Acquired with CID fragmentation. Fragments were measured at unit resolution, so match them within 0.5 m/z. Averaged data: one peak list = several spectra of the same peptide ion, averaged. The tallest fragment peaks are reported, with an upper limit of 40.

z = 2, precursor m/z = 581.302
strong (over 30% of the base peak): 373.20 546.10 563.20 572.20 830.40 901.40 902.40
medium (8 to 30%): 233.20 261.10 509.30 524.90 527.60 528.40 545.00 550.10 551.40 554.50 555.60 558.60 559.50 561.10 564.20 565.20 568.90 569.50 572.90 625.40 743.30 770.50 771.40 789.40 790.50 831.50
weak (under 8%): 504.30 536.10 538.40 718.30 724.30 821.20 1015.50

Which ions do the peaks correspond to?
y3 +PEK at 373.20, y6 +C(cam)PL at 743.30, y7 +S at 830.40, y8 +A at 901.40, y9++ +F at 524.90, b2 +LF at 261.10, b7 at 789.40, b9 +PE at 1015.50, b7-H2O at 771.40, a2 at 233.20, prec-H2O++ at 572.20, b7 iso1 at 790.50, y7 iso1 at 831.50, y8 iso1 at 902.40

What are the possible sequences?
LFASC(cam)PLPEK
Estimated probability: 99%
Other contenders: none close